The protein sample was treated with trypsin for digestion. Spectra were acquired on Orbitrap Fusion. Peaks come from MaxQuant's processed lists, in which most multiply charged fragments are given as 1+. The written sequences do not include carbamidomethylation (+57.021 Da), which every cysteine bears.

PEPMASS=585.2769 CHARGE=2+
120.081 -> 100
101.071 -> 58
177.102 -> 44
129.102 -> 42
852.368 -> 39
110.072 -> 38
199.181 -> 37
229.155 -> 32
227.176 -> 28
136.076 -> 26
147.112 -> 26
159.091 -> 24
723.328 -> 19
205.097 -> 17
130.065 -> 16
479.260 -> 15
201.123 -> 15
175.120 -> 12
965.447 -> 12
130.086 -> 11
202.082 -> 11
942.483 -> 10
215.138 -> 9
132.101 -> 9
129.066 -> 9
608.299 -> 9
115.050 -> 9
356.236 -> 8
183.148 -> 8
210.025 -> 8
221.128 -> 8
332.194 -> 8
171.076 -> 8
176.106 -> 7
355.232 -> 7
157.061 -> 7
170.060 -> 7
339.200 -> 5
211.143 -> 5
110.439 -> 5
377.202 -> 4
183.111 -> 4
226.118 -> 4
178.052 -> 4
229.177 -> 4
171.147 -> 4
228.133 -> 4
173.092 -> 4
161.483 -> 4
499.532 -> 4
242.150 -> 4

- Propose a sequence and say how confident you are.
  GFIEDEFGQK
Assignment confidence: 99%

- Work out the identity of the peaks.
  101.071 [imm(Q)]; 120.081 [imm(F)]; 129.102 [y1-H2O]; 130.086 [y1-NH3]; 147.112 [y1]; 177.102 [a2]; 205.097 [b2]; 332.194 [y3]; 479.260 [y4]; 608.299 [y5]; 723.328 [y6]; 852.368 [y7]; 965.447 [y8]